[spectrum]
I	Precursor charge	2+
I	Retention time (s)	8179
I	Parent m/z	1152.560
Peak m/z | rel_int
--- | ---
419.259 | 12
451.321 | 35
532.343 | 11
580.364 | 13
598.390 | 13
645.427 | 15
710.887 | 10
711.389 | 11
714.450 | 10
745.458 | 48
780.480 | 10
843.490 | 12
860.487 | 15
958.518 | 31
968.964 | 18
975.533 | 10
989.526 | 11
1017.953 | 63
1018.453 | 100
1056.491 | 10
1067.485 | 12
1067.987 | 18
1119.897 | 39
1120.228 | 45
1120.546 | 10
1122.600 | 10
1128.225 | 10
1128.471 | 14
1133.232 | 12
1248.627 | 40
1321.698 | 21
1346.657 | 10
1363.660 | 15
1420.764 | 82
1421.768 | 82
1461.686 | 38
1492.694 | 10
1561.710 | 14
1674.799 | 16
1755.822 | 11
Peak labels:
419.26 b(1)
451.32 y(1)
532.34 b(2)
598.39 y(2)
645.43 b(3)
714.45 b(4)-H3PO4
745.46 y(3)
843.49 b(5)-H3PO4
860.49 y(4)
958.52 b(6)-H3PO4
989.53 y(5)
1056.49 b(6)
1248.63 y(7)
1346.66 b(9)-H3PO4
1363.66 y(8)
1461.69 b(10)-H3PO4
1492.69 y(9)
1561.71 y(10)-H3PO4
1674.80 y(11)-H3PO4
1755.82 b(12)-H3PO4
Proposed sequence: [TMTpro]-NILS[Phospho]EDMQEDFFK[TMTpro] (0.99)
Molecular formula: C87[13C]14H157N18[15N]4O34PS
Calculated monoisotopic mass: 2303.1042 Da
Explained intensity: 39%
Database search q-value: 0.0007
Source protein: Uncharacterized protein (PF3D7_1464500, Q8IKJ2)
Position in protein: 2601-2613
Species: Plasmodium falciparum
Neutral mass: 2303.105 Da

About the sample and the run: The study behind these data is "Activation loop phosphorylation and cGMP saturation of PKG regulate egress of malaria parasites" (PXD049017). The sample was taken from Plasmodium falciparum 3D7. Sample details: strain: 3D7; material: schizonts; treatment: compound 2 for 2 h then washout for 15 min; extract: phosphopeptides (SMOAC TiO2 and Fe-NTA), high pH reversed-phase fraction; tmt mix: PKG-GFP control, pkg T695A and pkg T695E lines (rapamycin treated), 3 biological x 2 technical replicates; fraction: 4. Digestion: trypsin. MS/MS on Orbitrap Eclipse, fragmentation by CID.